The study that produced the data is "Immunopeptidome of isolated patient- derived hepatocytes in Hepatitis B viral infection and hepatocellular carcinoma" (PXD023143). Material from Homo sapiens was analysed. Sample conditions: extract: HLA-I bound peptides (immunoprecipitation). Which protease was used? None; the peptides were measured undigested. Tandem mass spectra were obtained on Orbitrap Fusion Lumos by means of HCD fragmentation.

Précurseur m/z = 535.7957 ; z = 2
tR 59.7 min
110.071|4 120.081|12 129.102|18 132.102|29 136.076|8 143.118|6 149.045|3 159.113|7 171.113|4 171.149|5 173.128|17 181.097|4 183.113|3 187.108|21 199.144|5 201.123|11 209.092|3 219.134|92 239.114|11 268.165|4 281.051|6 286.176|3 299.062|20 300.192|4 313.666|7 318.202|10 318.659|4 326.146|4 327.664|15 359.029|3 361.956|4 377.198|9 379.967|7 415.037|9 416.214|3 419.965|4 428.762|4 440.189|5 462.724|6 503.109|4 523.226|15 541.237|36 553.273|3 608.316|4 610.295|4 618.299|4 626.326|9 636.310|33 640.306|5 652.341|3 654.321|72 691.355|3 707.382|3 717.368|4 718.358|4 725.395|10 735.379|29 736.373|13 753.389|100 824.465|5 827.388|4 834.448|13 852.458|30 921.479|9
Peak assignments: 753.389 (b7+), 219.134 (y2+), 654.321 (b6+), 541.237 (b5+), 636.310 (b6-H2O+), 852.458 (b8+), 132.102 (y1+), 735.379 (b7-H2O+), 187.108 (int. VS), 523.226 (b5-H2O+), 327.664 (b6++), 834.448 (b8-H2O+), 239.114 (b2+), 201.123 (y2-H2O+), 725.395 (a7+), 318.202 (y3+), 626.326 (a6+), 377.198 (b7++), 921.479 (b9-H2O+), 159.113 (int. VS-CO), 440.189 (b4+), 171.149 (int. VV-CO), 824.465 (a8+), 199.144 (int. VV), 300.192 (y3-H2O+), 110.071 (immonium H), 326.146 (b3+), 268.165 (int. VVS-H2O), 318.659 (b6-H2O++), 286.176 (int. VVS), 416.214 (int. SNTI)
Peptide call: THSNTIVVSL - 99%
Elemental formula: C46H79N13O16
Monoisotopic mass: 1069.5768 Da
Mass error: +0.1 ppm
Bond coverage: 8 of 9
Organism: Homo sapiens
Precursor neutral mass: 1069.577 Da